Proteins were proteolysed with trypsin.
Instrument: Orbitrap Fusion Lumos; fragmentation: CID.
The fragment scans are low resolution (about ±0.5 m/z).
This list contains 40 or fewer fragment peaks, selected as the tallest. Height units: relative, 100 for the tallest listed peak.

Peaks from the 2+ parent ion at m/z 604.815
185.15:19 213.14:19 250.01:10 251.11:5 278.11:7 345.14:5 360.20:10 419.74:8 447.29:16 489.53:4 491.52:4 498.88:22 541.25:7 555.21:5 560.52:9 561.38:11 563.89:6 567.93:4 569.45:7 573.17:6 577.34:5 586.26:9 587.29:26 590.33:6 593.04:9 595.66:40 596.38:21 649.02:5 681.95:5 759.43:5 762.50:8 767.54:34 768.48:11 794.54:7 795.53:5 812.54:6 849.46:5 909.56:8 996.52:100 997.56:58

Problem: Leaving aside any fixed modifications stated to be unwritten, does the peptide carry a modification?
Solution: Yes, the peptide carries oxidation on M6.

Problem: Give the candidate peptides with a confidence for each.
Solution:
#1 LVSDSM(ox)ISAAAK (0.99)

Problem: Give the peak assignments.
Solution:
360.20 → y4
447.29 → y5
560.52 → y6
794.54 → y8
909.56 → y9
996.52 → y10
498.88 → y10(2+)
213.14 → b2
762.50 → b7
849.46 → b8
185.15 → a2
595.66 → prec-H2O(2+)
795.53 → y8 isotope
997.56 → y10 isotope

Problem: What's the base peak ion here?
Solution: The annotation at m/z 996.52 is y10, which stands for the last 10 residues (SDSMISAAAK), charge 1+.

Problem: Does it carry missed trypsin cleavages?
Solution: Missed cleavages: none.

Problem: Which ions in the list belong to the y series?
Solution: y4, y5, y6, y8, y9 and y10.

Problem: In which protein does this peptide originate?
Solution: Malolactic enzyme (H641_07155, U1GCG6), residues 488 to 499; it is shared, with other genes numbering 1.